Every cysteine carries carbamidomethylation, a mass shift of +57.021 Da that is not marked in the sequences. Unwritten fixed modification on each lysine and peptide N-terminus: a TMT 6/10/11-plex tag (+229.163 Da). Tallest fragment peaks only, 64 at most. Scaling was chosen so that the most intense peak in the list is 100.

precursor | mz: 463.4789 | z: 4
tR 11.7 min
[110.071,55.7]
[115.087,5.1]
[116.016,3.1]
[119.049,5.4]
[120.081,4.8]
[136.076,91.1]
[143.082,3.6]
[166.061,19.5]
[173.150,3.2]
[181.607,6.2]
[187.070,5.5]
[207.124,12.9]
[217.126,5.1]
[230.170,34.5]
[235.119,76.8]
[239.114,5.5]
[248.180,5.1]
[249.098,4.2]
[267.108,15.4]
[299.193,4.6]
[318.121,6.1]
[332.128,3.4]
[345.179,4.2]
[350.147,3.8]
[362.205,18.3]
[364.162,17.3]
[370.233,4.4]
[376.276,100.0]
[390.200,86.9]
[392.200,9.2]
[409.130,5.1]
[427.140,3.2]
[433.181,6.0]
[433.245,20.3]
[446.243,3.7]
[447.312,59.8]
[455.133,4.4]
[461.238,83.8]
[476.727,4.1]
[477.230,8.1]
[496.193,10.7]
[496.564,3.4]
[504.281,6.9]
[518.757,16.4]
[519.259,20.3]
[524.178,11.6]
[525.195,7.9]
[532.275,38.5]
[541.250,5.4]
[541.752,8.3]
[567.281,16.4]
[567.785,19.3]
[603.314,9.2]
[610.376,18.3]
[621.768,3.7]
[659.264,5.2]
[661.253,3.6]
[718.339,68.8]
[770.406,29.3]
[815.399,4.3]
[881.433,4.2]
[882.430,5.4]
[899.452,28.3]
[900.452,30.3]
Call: CAAADPHECYAK
Est. probability: 99%
Calculated monoisotopic mass: 1849.8857 Da
Mass error: +0.4 ppm
Cleavages seen: 11 of 11
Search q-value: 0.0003
Species: Homo sapiens
Precursor neutral mass: 1849.886 Da
Order not shown by the fragments: none
Annotated peaks:
* 376.276 = y1+
* 447.312 = y2+
* 610.376 = y3+
* 770.406 = y4+
* 899.452 = y5+
* 518.757 = y6++
* 567.281 = y7++
* 390.200 = b1+
* 461.238 = b2+
* 532.275 = b3+
* 603.314 = b4+
* 718.339 = b5+
* 815.399 = b6+
* 476.727 = b7++
* 541.250 = b8++
* 881.433 = y5-H2O+
* 882.430 = y5-NH3+
* 362.205 = a1+
* 433.245 = a2+
* 504.281 = a3+
* 115.087 = int(AA-CO)
* 143.082 = int(AA)
* 187.070 = int(AD)
* 207.124 = int(PH-CO)
* 235.119 = int(PH)
* 239.114 = int(HE-CO)
* 249.098 = int(HE-H2O)
* 267.108 = int(HE)
* 350.147 = int(DPH)
* 364.162 = int(PHE)
* 409.130 = int(HEC-H2O)
* 427.140 = int(HEC)
* 524.178 = int(ECYA)
* 110.071 = imm H
* 136.076 = imm Y
* 230.170 = cleaved tag
* 519.259 = y6++ isotope
* 567.785 = y7++ isotope
* 900.452 = y5+ isotope

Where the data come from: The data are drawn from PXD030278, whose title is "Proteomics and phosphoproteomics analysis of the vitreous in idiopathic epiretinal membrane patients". The sample was sourced from Homo sapiens. Recorded for this sample: material: vitreous humor. Proteins were subjected to digestion with trypsin. These are HCD spectra acquired on Orbitrap Exploris 480.